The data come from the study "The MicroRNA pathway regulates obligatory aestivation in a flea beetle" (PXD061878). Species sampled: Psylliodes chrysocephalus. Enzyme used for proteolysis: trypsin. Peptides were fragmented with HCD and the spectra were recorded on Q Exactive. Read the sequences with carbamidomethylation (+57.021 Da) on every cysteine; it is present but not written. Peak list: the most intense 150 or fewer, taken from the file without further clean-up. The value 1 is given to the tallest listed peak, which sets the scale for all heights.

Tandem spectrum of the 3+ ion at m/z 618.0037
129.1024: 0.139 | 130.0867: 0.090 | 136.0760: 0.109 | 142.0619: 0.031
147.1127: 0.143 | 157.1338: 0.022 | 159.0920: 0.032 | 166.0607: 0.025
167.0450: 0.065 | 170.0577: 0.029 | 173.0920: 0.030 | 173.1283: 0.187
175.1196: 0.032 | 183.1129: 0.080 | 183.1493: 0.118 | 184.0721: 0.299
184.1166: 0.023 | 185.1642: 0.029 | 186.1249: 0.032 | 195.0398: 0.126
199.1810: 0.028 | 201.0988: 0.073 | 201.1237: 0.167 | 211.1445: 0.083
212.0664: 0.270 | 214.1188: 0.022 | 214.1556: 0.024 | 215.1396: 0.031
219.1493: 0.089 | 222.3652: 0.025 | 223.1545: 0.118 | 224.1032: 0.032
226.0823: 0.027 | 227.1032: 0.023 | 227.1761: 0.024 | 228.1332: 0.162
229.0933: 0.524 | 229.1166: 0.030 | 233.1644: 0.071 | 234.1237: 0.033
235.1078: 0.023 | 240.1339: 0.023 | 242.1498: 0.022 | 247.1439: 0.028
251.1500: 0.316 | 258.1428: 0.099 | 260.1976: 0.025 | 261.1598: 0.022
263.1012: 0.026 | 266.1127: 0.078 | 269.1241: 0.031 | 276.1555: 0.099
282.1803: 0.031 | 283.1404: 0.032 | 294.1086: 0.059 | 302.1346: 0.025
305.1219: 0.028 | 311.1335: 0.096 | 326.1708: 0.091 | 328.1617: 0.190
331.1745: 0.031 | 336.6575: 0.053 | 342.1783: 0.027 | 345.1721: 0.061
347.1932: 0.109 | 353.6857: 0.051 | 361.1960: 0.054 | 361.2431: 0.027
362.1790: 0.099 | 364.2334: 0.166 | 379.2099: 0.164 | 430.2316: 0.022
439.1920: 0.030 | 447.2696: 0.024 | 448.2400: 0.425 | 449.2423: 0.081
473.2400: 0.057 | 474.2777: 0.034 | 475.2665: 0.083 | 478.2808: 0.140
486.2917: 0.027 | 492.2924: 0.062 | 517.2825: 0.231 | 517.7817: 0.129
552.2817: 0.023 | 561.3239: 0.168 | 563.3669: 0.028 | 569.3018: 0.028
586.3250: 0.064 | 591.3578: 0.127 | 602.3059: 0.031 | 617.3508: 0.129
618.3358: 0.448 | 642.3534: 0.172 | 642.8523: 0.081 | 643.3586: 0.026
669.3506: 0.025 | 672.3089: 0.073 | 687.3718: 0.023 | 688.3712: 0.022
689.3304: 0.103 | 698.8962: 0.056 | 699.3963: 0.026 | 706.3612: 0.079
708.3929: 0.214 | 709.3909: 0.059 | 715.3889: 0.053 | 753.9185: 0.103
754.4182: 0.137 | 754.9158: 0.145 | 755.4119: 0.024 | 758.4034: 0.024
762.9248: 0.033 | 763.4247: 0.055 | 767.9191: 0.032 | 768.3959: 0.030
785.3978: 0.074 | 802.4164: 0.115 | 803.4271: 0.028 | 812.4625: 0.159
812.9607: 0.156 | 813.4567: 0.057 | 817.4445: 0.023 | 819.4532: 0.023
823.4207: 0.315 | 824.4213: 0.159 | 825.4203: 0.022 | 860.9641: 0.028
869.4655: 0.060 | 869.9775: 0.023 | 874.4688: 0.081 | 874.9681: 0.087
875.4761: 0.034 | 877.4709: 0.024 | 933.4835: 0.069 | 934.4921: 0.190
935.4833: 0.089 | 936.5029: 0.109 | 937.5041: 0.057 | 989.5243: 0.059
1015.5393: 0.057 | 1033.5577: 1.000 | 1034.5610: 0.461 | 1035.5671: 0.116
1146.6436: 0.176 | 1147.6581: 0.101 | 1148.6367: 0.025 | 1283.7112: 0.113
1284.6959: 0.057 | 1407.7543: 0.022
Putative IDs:
1. NNVQIHLPLDFITAEK [99%]
Chemical formula: C84H134N22O25
Calculated mass: 1850.9890 Da
Taxon: Psylliodes chrysocephalus
Stretches of unproven order: none
Ion assignments: 129.1024 [y1-H2O], 130.0867 [y1-NH3], 147.1127 [y1], 173.0920 [TA internal], 183.1493 [LP-CO internal], 186.1249 [NV-CO internal], 201.0988 [a2], 201.1237 [LD-CO internal], 211.1445 [LP internal], 212.0664 [b2-NH3], 214.1188 [NV internal], 214.1556 [QI-CO internal], 215.1396 [IT internal], 223.1545 [IH-CO internal], 228.1332 [VQ internal], 229.0933 [b2], 229.1166 [LD internal], 233.1644 [FI-CO internal], 235.1078 [DF-CO internal], 242.1498 [QI internal], 251.1500 [IH internal], 258.1428 [y2-H2O], 261.1598 [FI internal], 263.1012 [DF internal], 276.1555 [y2], 302.1346 [TAE internal], 311.1335 [b3-NH3], 326.1708 [PLD internal], 328.1617 [b3], 342.1783 [NVQ internal], 345.1721 [b6-NH3^2], 347.1932 [y3], 353.6857 [b6^2], 364.2334 [IHL internal], 379.2099 [QIH internal], 430.2316 [y4-H2O], 439.1920 [b4-NH3], 448.2400 [y4], 449.2423 [y4 M+1], 473.2400 [PLDF internal], 478.2808 [VQIH internal], 492.2924 [QIHL internal], 517.2825 [y9^2], 517.7817 [y9^2 M+1], 552.2817 [b5-NH3], 561.3239 [y5], 569.3018 [b5], 586.3250 [PLDFI internal], 642.3534 [y11^2], 642.8523 [y11^2 M+1], 643.3586 [y11^2 M+2], 687.3718 [PLDFIT internal], 689.3304 [b6-NH3], 698.8962 [y12^2], 699.3963 [y12^2 M+1], 706.3612 [b6], 708.3929 [y6], 709.3909 [y6 M+1], 753.9185 [y13-H2O^2], 754.4182 [y13-NH3^2], 754.9158 [y13-NH3^2 M+1], 755.4119 [y13-NH3^2 M+2], 762.9248 [y13^2], 763.4247 [y13^2 M+1], 802.4164 [b7-NH3], 803.4271 [b7-NH3 M+1], 812.4625 [y14^2], 812.9607 [y14^2 M+1], 813.4567 [y14^2 M+2], 819.4532 [b7], 823.4207 [y7], 824.4213 [y7 M+1], 825.4203 [y7 M+2], 860.9641 [y15-NH3^2], 936.5029 [y8], 937.5041 [y8 M+1], 1015.5393 [y9-H2O], 1033.5577 [y9], 1034.5610 [y9 M+1], 1035.5671 [y9 M+2], 1146.6436 [y10], 1283.7112 [y11]